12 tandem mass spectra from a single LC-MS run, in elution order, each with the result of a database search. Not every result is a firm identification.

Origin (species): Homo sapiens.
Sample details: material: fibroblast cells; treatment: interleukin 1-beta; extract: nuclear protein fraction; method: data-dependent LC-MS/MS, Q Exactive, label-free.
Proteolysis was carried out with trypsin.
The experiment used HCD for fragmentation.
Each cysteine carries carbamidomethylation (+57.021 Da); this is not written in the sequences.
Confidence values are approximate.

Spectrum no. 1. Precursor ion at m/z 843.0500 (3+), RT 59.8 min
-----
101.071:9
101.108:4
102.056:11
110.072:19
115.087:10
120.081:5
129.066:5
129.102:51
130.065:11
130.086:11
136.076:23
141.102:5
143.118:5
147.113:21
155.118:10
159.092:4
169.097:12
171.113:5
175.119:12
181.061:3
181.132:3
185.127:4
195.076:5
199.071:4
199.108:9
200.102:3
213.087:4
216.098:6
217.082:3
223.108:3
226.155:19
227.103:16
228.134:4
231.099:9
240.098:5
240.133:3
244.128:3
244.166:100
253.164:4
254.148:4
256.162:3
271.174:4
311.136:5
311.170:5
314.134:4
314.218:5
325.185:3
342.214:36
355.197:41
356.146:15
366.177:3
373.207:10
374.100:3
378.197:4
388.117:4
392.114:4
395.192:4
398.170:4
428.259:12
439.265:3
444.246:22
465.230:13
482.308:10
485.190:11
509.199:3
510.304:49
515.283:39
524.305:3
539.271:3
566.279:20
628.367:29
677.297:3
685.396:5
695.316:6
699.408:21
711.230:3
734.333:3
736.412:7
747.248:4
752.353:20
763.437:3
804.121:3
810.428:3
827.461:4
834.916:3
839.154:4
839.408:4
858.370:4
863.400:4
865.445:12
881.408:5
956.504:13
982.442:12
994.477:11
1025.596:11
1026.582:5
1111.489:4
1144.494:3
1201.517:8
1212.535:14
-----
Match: (ac)-KAAAPAPEEEMDECEQALAAEPK, fairly confident; else K(ac)AAAPAPEEEMDECEQALAAEPK, doubtful
Localization is not certain.
Fragment matches (first sequence):
244.166 y2
129.102 y1-H2O
355.197 y3-H2O
515.283 y5
628.367 y6
444.246 y4
147.113 y1
699.408 y7
226.155 y2-H2O
356.146 internal PEE
956.504 y9
102.056 imm(E)
485.190 internal PEEE
130.086 y1-NH3
373.207 y3
101.071 imm(Q)
143.118 a1
171.113 b1
311.170 internal AAAP
827.461 y8
101.108 imm(K)
395.192 internal PAPE
325.185 b7(2+)
240.133 internal AAP
Probable second peptide in the scan: VEHNQSYSQAGITETEWTSGSSK (3+, m/z 842.72): b3 366.177, y4 378.197, y5 465.230, y6 566.279, b6 695.316, y7 752.353, b7 858.370, y9 982.442, y10 1111.489, b11 1201.517, y11 1212.535

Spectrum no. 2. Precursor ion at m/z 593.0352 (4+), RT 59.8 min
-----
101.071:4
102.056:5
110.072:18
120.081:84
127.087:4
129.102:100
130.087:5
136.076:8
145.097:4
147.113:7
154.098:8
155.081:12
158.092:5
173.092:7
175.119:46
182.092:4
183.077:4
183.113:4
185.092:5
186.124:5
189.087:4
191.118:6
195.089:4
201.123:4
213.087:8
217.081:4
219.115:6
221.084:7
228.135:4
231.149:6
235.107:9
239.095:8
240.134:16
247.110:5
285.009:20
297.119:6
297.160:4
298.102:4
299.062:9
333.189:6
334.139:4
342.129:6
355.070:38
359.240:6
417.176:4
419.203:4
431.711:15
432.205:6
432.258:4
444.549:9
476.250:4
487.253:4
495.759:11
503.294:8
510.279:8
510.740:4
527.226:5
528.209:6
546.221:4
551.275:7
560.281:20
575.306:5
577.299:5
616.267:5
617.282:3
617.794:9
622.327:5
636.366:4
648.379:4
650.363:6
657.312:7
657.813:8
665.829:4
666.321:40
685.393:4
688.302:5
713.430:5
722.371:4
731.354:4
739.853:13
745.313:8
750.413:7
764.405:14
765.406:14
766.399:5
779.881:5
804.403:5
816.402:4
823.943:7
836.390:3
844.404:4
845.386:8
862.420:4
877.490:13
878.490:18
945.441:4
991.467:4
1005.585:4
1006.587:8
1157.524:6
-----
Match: QADFTAEKFPDEKPGDRFDR, fairly confident
Fragment matches:
120.081 imm(F)
175.119 y1
666.321 y11(2+)
560.281 y9(2+)
431.711 y7(2+)
739.853 y12(2+)
495.759 y8(2+)
617.794 y10(2+)
444.549 y11(3+)
745.313 b7-H2O
657.813 y11-NH3(2+)
845.386 y7-NH3
657.312 y11-H2O(2+)
551.275 y9-H2O(2+)
342.129 internal PDE
297.119 b3-H2O
688.302 internal PGDRFD
616.267 b6-H2O
158.092 y1-NH3
575.306 y4-H2O
102.056 imm(E)
183.077 b2-NH3
298.102 b3-NH3
844.404 y7-H2O
334.139 internal ADF
297.160 y4(2+)
510.740 b9-H2O(2+)
419.203 y3-H2O
862.420 y7
101.071 a1
546.221 b5-NH3
476.250 internal AEKF
182.092 b2-H2O

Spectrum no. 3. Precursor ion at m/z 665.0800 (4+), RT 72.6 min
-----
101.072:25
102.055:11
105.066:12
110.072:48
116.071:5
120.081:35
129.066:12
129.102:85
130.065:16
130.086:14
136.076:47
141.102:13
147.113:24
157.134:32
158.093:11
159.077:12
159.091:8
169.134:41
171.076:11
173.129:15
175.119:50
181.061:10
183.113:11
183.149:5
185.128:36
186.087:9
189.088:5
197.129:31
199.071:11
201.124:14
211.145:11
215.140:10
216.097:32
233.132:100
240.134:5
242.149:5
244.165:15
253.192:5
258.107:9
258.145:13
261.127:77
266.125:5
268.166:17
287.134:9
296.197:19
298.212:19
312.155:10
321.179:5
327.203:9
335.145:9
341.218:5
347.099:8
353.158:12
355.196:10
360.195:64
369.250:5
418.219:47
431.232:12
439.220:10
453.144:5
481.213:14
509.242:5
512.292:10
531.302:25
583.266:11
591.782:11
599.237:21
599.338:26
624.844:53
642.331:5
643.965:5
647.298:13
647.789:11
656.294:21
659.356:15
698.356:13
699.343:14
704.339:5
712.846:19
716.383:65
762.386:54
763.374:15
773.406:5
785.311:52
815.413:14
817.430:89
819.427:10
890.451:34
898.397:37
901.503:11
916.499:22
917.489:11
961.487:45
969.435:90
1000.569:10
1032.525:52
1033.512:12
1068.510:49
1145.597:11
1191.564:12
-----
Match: SQHQTKEEQSQITSQ(deam)VTGQIGWR, tentative; else SQHQTKEEQSQITSQVTGQIGWR isolated at M+1, tentative
Either deamidation, or the instrument picked a heavier isotope.
Fragment matches (first sequence):
817.430 y7
716.383 y6
175.119 y1
110.072 imm(H)
418.219 y3
216.097 b2
531.302 y4
101.072 imm(Q)
916.499 y8
656.294 b11(2+)
712.846 b12(2+)
659.356 y5
763.374 b13(2+)
481.213 b4
258.145 internal VTG
647.298 b11-H2O(2+)
353.158 b3
583.266 b10-H2O(2+)
102.055 imm(E)
199.071 b2-NH3
647.789 b11-NH3(2+)
158.093 y1-NH3
287.134 internal TGQ
335.145 b3-H2O
159.091 imm(W)
240.134 internal VTG-H2O
642.331 y5-NH3
509.242 b13(3+)
704.339 b12-NH3(2+)

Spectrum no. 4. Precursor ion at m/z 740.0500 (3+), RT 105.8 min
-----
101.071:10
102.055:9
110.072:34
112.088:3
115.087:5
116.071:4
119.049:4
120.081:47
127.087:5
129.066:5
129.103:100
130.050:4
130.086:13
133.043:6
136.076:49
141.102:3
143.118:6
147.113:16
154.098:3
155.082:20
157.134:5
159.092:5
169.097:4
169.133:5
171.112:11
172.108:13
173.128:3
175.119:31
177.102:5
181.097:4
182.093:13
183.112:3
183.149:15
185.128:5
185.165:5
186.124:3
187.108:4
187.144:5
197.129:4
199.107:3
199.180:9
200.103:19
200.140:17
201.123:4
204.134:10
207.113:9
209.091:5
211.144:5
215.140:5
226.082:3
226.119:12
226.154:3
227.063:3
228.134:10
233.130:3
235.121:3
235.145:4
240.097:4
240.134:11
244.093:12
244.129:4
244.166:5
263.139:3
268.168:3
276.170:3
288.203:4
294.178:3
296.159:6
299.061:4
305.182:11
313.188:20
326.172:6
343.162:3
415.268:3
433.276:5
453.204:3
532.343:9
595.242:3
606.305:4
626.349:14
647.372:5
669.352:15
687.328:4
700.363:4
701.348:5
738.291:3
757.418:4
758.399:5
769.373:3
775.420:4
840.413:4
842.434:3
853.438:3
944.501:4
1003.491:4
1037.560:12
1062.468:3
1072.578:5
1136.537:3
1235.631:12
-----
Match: QAIPLDENEGIYVQDVKTGK isolated at M+1, tentative; else QAIPLDEN(deam)EGIYVQDVKTGK, doubtful
Either deamidation, or the instrument picked a heavier isotope.
Fragment matches (first sequence):
129.103 y1-H2O
136.076 imm(Y)
313.188 b3
200.103 b2
147.113 y1
182.093 b2-H2O
130.086 y1-NH3
172.108 a2
1037.560 y9
305.182 y3
101.071 a1
204.134 y2
102.055 imm(E)
532.343 y5
296.159 b3-NH3
326.172 internal PLD
433.276 y4
647.372 y6
758.399 y7-NH3
187.108 y2-NH3
757.418 y7-H2O
343.162 internal VQD
186.124 y2-H2O
415.268 y4-H2O

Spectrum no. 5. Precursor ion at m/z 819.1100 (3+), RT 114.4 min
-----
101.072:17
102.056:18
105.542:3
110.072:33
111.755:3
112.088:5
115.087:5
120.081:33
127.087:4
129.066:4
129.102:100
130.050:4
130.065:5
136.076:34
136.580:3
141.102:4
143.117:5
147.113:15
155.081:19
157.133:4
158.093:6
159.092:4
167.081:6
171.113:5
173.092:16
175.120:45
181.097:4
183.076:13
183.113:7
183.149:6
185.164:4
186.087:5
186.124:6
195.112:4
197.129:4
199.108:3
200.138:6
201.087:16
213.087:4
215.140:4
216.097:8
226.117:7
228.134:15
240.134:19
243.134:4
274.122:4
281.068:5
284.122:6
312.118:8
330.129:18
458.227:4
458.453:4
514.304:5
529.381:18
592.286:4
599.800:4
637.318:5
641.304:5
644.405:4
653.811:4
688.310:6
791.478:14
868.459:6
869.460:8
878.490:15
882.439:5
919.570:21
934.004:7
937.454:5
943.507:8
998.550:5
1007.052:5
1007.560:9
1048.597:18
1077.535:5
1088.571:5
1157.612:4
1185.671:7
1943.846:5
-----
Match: EAELKEAEKELHEKFDLLKR, confident
Fragment matches:
175.120 y1
110.072 imm(H)
120.081 imm(F)
919.570 y7
529.381 y4
330.129 b3
102.056 a1
201.087 b2
173.092 a2
878.490 y14(2+)
791.478 y6
183.076 b2-H2O
1007.560 y16(2+)+i
312.118 b3-H2O
934.004 y15-H2O(2+)
1185.671 y9
200.138 y3-NH3(2+)
158.093 y1-NH3
112.088 imm(R-NH3)
1007.052 y16(2+)
998.550 y16-NH3(2+)
215.140 internal EL-CO
458.227 internal KEAE
644.405 y5
243.134 internal EL

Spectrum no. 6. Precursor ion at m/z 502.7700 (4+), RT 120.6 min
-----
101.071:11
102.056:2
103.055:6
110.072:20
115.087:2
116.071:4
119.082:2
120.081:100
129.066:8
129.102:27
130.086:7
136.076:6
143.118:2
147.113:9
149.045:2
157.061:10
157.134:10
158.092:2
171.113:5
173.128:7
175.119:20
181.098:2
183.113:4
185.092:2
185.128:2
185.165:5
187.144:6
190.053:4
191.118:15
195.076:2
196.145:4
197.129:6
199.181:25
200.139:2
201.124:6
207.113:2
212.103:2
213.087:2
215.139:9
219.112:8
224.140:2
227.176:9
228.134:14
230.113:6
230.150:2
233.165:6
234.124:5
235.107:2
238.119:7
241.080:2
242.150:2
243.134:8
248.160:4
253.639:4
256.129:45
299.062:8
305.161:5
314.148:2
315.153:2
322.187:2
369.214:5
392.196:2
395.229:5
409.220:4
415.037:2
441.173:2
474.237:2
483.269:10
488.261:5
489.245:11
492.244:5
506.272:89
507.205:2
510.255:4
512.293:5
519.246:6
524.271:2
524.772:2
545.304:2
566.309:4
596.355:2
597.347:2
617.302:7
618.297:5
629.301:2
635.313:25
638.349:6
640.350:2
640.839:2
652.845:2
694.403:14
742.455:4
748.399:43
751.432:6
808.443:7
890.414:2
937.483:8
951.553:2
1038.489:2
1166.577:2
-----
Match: FAIGSQVSEHSIIKDFTK isolated at M+1, fairly confident
Fragment matches:
120.081 imm(F)
129.102 y1-H2O
110.072 imm(H)
191.118 a2
101.071 imm(Q)
147.113 y1
219.112 b2
130.086 y1-NH3
638.349 y5
751.432 y6
395.229 y3
492.244 y4-H2O
248.160 y2
510.255 y4
116.071 y2-NH3(2+)
951.553 y8
102.056 imm(E)
441.173 internal SEHS
652.845 y11(2+)
242.150 internal AIG
1038.489 b10-H2O
230.150 y2-H2O

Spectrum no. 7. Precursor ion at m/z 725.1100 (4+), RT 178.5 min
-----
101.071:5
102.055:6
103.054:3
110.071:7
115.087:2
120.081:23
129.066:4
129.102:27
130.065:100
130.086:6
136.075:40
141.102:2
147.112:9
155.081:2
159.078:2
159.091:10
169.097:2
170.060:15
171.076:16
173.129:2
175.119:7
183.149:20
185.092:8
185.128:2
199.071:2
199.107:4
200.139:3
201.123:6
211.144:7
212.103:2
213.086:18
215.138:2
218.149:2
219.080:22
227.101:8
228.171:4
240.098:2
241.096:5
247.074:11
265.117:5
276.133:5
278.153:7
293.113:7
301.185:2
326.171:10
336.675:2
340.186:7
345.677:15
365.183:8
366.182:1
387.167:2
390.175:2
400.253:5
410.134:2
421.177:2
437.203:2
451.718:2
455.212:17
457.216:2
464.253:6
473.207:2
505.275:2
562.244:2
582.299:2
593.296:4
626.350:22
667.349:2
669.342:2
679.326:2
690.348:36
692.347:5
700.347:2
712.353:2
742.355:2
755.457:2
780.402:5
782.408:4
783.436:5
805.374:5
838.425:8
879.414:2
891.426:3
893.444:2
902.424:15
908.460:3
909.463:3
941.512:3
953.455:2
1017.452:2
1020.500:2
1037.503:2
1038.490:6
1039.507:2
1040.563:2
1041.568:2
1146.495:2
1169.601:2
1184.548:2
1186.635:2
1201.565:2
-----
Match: VKVWGNVGTVEWADPIEDPDPEVM(ox)AK, confident
Fragment matches:
690.348 y6
129.102 y1-H2O
626.350 y6-CH4SO
455.212 internal DPIE
902.424 y8
345.677 y6(2+)
159.091 imm(W)
326.171 internal DPI
147.112 y1
838.425 y8-CH4SO
365.183 y3
211.144 b2-NH3
340.186 internal PIE
130.086 y1-NH3
464.253 y4
102.055 imm(E)
201.123 y2-NH3
400.253 y4-CH4SO
805.374 y7
228.171 b2
593.296 y5
200.139 y2-H2O
941.512 b9
218.149 y2
1017.452 y9
451.718 y8(2+)
387.167 internal EWA
953.455 y9-CH4SO
1146.495 y10
301.185 y3-CH4SO
667.349 b6-NH3
336.675 y6-H2O(2+)
457.216 internal VWGN
473.207 internal PEVM(ox)

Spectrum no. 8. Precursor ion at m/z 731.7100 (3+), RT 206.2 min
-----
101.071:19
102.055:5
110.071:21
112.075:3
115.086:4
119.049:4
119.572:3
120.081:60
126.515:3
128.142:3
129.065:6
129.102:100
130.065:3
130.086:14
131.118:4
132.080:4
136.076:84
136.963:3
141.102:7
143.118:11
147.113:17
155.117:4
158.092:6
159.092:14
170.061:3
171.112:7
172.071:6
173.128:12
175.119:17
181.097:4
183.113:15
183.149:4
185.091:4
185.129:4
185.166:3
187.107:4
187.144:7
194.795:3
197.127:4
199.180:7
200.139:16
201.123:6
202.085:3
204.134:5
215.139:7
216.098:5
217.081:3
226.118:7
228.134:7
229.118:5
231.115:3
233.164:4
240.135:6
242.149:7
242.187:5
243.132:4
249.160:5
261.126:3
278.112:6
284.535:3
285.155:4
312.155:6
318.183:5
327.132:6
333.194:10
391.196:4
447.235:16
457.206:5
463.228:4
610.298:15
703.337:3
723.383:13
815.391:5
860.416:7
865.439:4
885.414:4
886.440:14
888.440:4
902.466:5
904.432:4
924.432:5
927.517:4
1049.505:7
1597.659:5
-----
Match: LKFGIGDGNLQYYLYNWK isolated at M+1, leaning; else LKFGIGDGNLQ(deam)YYLYNWK, doubtful
Fragment matches (first sequence):
129.102 y1-H2O
136.076 imm(Y)
120.081 imm(F)
101.071 imm(Q)
147.113 y1
447.235 y3
610.298 y4
159.092 imm(W)
130.086 y1-NH3
886.440 y6
723.383 y5
333.194 y2
228.134 internal GIG
1049.505 y7
242.187 b2
902.466 b9
318.183 internal FGI
391.196 internal LYN
285.155 internal GNL

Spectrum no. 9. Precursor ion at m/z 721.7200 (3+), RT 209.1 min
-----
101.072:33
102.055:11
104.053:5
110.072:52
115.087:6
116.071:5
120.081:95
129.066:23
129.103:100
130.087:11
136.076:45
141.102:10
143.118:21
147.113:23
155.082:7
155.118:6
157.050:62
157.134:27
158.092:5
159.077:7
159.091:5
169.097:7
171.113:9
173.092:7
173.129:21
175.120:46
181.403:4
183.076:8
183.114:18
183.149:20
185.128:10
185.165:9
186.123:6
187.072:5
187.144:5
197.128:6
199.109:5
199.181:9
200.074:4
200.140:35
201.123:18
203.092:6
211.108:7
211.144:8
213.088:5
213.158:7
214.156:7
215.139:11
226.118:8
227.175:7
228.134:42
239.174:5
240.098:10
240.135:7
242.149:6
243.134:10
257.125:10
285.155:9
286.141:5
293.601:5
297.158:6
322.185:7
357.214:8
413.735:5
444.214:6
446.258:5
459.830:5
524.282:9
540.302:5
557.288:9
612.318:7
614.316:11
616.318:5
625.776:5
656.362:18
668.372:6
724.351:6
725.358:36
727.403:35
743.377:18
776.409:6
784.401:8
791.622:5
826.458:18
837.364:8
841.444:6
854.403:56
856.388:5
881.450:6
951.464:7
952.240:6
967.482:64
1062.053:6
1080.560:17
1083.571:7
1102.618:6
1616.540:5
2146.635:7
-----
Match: GIKGEEIVQQLIENSTTFR isolated at M+1, leaning; else GIKGEEIVQQ(deam)LIENSTTFR, doubtful; else GIKGEEIVQ(deam)QLIENSTTFR, doubtful
Fragment matches (first sequence):
120.081 imm(F)
967.482 y8
854.403 y7
175.120 y1
725.358 y6
727.403 b7
101.072 imm(Q)
143.118 a2
826.458 b8
1080.560 y9
614.316 b6
102.055 imm(E)
141.102 b3-H2O(2+)
524.282 y4
171.113 b2
837.364 y7-NH3
322.185 y2
776.409 b14(2+)
297.158 y5-H2O(2+)
158.092 y1-NH3
413.735 b8(2+)

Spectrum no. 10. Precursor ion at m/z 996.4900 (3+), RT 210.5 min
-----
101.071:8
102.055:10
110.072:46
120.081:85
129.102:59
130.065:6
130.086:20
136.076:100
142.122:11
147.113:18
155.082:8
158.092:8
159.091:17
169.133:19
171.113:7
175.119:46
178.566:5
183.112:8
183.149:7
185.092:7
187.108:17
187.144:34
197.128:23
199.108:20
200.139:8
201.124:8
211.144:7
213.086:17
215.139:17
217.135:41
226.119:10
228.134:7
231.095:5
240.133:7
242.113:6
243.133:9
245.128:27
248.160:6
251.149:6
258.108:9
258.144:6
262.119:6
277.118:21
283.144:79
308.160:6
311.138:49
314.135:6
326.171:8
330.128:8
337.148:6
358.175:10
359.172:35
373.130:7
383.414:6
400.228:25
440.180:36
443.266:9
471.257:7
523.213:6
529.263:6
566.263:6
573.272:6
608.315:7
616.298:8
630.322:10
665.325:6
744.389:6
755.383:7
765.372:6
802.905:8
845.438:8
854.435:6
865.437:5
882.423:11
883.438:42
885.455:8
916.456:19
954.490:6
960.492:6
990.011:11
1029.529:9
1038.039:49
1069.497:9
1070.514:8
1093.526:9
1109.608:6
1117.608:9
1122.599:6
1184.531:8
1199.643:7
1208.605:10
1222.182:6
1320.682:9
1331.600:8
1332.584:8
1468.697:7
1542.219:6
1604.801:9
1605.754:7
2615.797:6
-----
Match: YFEITEEPPYIHFLNTFTSKEPQR isolated at M+1, fairly confident
Fragment matches:
136.076 imm(Y)
120.081 imm(F)
283.144 a2
1038.039 y17(2+)
311.138 b2
175.119 y1
110.072 imm(H)
440.180 b3
400.228 y3
358.175 internal PPY
1208.605 y20-H2O(2+)
102.055 imm(E)
1320.682 y11
1604.801 y13
1093.526 y18-H2O(2+)
1029.529 y17-NH3(2+)
158.092 y1-NH3
845.438 y7
101.071 imm(Q)
802.905 y13(2+)
471.257 internal PPYI
608.315 internal PPYIH
755.383 internal PPYIHF
744.389 y6
529.263 y4

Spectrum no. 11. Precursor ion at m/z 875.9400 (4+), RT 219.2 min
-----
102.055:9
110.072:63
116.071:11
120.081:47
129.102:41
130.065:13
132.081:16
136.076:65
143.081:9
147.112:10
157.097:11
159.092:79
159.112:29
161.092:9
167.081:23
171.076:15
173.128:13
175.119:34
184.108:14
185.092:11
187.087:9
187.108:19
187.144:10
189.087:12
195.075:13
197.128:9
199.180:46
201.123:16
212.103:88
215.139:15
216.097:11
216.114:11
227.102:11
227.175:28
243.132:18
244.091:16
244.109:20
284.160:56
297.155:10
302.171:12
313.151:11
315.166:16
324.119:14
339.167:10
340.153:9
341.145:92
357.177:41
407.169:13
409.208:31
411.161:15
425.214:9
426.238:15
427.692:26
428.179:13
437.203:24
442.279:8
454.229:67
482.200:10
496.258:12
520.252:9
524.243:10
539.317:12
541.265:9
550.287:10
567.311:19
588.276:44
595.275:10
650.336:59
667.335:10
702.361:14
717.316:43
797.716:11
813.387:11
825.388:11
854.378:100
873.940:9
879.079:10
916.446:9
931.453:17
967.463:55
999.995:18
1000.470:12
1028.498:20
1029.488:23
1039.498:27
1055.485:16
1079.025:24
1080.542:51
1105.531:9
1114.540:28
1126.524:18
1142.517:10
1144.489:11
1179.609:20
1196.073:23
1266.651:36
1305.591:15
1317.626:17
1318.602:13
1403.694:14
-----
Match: VSPNELILGWYATGHDITEHSVLIHEYYSR isolated at M+1, fairly confident
Fragment matches:
854.378 y6
341.145 internal PNE
212.103 internal PN
159.092 imm(W)
454.229 internal PNEL
136.076 imm(Y)
110.072 imm(H)
284.160 b3
967.463 y7
1080.542 y8
199.180 internal LI-CO
588.276 y4
717.316 y5
357.177 internal NEL
1266.651 y10
175.119 y1
159.112 a2
1114.540 y19(2+)
227.175 internal LI
427.692 y6(2+)
1079.025 y18(2+)
167.081 internal SP-H2O
1196.073 y20(2+)
244.109 internal GW
1179.609 y9
1028.498 y17(2+)
567.311 internal PNELI
187.108 b2
999.995 y16(2+)
243.132 internal EL
931.453 y15(2+)
1317.626 y22(2+)
244.091 internal NE
215.139 internal IT
411.161 internal TGHD
1403.694 y11
184.108 internal PN-CO
702.361 y11(2+)
428.179 internal SPNE
407.169 internal GWY
185.092 internal SP
157.097 internal SP-CO
216.114 internal GW-CO
216.097 internal NE-CO
797.716 y20(3+)
187.144 internal IT-CO
339.167 internal NEL-H2O
425.214 y3
1105.531 y19-H2O(2+)
520.252 internal LGWY
873.940 y14(2+)
197.128 internal IT-H2O
102.055 imm(E)
916.446 y23(3+)

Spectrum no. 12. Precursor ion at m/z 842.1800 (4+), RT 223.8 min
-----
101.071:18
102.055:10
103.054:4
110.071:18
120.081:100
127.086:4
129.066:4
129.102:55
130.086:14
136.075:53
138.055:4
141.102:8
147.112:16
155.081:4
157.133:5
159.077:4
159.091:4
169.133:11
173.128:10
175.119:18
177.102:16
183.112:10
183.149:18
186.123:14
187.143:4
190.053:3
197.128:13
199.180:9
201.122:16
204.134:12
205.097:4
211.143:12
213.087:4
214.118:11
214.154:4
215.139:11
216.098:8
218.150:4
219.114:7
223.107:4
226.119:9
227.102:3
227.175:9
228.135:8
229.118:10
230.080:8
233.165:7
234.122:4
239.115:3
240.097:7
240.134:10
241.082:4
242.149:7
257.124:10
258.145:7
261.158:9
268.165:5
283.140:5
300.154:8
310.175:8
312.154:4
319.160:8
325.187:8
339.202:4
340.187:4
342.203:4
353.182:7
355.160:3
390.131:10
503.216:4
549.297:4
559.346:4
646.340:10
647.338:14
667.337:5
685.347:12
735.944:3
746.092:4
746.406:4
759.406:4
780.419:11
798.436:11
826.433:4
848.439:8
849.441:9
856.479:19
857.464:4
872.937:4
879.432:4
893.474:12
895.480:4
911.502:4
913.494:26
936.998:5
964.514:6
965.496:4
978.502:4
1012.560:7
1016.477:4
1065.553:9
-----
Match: EKVNVDIINFGEEEVNTEKLTAFVNTLN(deam)GK, fairly confident
Fragment matches:
120.081 imm(F)
129.102 y1-H2O
147.112 y1
647.338 y6
130.086 y1-NH3
186.123 y2-H2O
204.134 y2
685.347 b6
893.474 y8
798.436 b7
780.419 b7-H2O
240.134 b2-H2O
102.055 a1
1065.553 y10
319.160 y3
258.145 b2
964.514 y9
667.337 b6-H2O
339.202 b3-H2O
340.187 b3-NH3
746.406 y7
342.203 internal DII